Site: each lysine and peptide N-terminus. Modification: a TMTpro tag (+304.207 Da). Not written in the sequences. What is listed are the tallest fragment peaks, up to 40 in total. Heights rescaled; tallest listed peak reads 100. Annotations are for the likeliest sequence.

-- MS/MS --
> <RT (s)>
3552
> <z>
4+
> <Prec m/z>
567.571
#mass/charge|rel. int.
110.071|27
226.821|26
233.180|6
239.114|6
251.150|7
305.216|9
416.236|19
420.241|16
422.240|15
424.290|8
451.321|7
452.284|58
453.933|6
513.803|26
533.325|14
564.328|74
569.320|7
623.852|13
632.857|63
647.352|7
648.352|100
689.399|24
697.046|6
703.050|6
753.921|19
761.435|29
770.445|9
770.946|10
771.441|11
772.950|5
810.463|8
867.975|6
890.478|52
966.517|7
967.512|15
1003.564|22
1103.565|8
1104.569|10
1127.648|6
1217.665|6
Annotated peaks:
  513.803 y6++
  1127.648 y7 +T
  564.328 y7++
  632.857 y8++ +H
  422.240 y8+++
  689.399 y9++ +L
  753.921 y10++ +E
  810.463 y11++ +I
  867.975 y12++ +D
  420.241 b1 +D
  533.325 b2 +I
  648.352 b3 +D
  761.435 b4 +I
  890.478 b5 +E
  1003.564 b6 +L
  623.852 y8-H2O++
  239.114 HT internal
  251.150 LH internal
  110.071 imm(H)
  305.216 tag ion
Candidate sequences:
1. DIDIELHTAGQYKR - high, 99%
Modified residues: only the fixed ones
Molecular formula: C88[13C]14H165N23[15N]4O30
Cleavages seen: 8 of 13

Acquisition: The enzyme used for digestion was trypsin. For these measurements the instrument was Orbitrap Fusion Lumos.